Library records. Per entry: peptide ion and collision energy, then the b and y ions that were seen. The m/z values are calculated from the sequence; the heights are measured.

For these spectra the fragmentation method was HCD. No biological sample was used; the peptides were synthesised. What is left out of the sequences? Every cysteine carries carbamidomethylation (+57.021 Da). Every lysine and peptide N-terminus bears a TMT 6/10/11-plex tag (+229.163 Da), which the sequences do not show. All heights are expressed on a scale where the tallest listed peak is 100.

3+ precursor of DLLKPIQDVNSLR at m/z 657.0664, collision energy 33
175.119(34) <y1>
288.203(2) <y2>
345.197(28) <b1>
375.235(2) <y3>
458.281(13) <b2>
464.815(80) <b4(2+)>
489.278(2) <y4>
513.342(6) <b5(2+)>
569.884(20) <b6(2+)>
571.365(15) <b3>
588.346(54) <y5>
633.913(16) <b7(2+)>
691.426(100) <b8(2+)>
699.917(14) <y10(2+)>
703.373(9) <y6>
740.961(13) <b9(2+)>
756.459(9) <y11(2+)>
797.982(26) <b10(2+)>
813.001(25) <y12(2+)>
831.432(12) <y7>
841.498(21) <b11(2+)>
898.040(15) <b12(2+)>
928.623(3) <b4>
1041.569(51) <y9>

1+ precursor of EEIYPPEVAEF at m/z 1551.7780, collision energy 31
359.213(8) <b1>
488.255(51) <b2>
601.339(72) <b3>
691.330(5) <y6>
764.403(100) <b4>
788.383(74) <y7>
861.456(11) <b5>
951.446(3) <y8>
1087.551(11) <b7>
1186.619(7) <b8>
1257.656(3) <b9>
1386.699(3) <b10>

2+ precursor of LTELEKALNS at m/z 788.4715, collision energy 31
220.093(2) <y2>
343.254(37) <b1>
444.302(12) <b2>
573.345(22) <b3>
586.868(32) <b6(2+)>
622.387(64) <b7(2+)>
678.929(82) <b8(2+)>
686.429(10) <b4>
735.950(100) <b9(2+)>
761.472(19) <y5>
815.471(19) <b5>
890.514(10) <y6>
1003.599(14) <y7>
1132.641(9) <y8>
1233.689(25) <y9>